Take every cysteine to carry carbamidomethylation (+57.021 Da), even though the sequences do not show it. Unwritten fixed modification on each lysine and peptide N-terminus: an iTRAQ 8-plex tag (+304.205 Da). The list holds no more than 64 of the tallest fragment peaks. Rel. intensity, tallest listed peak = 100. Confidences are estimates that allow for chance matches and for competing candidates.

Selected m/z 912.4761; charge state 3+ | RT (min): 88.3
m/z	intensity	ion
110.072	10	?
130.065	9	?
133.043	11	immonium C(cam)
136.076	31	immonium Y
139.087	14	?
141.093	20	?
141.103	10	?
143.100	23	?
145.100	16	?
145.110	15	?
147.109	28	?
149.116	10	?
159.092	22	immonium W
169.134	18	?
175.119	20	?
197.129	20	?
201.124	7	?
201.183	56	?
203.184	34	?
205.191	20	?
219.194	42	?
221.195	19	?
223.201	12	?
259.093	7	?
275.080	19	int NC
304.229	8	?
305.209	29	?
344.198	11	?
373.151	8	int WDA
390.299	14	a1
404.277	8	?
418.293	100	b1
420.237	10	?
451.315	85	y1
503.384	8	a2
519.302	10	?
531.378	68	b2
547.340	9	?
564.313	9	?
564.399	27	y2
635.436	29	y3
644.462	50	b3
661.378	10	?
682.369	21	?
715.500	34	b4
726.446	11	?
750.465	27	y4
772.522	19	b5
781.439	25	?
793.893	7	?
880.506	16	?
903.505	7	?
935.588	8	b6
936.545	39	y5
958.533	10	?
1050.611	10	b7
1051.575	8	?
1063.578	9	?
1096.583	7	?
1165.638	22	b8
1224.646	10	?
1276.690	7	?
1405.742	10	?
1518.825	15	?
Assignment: LLLAGYDDFNCNVWDALK (prob. 99%)
Modified residues: only the fixed ones
Chemical formula: C111[13C]14H191N29[15N]2O35S
Theoretical neutral mass: 2734.4250 Da
Intensity explained: 48%
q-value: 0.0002
Protein match: Guanine nucleotide-binding protein G(I)/G(S)/G(T) subunit beta-1 (GNB1, P62873)
Position in protein: 284-301
Taxon: Homo sapiens
Stretches of unproven order: F9-V13

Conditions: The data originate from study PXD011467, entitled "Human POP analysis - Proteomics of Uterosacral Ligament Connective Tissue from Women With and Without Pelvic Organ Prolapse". In terms of species, the sample is from Homo sapiens. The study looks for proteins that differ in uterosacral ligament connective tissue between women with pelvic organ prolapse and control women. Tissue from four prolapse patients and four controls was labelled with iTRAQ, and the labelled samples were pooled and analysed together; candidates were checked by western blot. The sample: material: uterosacral ligament connective tissue. The digesting enzyme was trypsin. Note that the instrument was Q Exactive.